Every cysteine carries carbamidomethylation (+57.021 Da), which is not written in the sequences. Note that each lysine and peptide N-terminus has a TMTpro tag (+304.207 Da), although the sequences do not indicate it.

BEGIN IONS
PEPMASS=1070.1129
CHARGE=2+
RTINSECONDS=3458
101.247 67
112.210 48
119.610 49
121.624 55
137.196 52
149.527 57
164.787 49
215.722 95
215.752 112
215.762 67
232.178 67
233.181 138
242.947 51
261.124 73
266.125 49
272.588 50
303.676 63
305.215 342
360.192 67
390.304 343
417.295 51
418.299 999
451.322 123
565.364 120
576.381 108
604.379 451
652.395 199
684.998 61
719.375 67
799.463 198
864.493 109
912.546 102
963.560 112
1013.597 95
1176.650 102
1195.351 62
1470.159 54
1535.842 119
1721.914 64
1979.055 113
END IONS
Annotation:
451.322: y1
565.364: y2
652.395: y3
799.463: y4
912.546: y5
1013.597: y6
1176.650: y7
1535.842: y10
1721.914: y11
418.299: b1
604.379: b2
864.493: b4
963.560: b5
390.304: a1
576.381: a2
261.124: internal PY
360.192: internal PYV
305.215: tag ion
Top candidate: IWPYVYTLFSNK
Probability: 0.99
Also possible: none close
Mods: only the fixed ones
Formula: C93[13C]14H157N17[15N]4O24
Calculated mass: 2138.2061 Da
Explained intensity: 72%
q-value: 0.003
Protein match: Adenylate kinase 4, mitochondrial (AK4, P27144)
Protein positions: 202-213
Precursor neutral mass: 2138.211 Da

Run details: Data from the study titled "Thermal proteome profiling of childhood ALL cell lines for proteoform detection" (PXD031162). The sample originates from Homo sapiens. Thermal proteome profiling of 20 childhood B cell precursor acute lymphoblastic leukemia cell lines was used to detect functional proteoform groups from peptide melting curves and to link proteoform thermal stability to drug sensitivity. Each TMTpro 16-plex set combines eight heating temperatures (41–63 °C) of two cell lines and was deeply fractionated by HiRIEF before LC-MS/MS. The sample: material: cells; health: childhood B cell precursor acute lymphoblastic leukemia; extract: soluble protein after heat treatment; fraction: 56. The digesting enzyme was trypsin. Data were collected with HCD fragmentation on Q Exactive HF.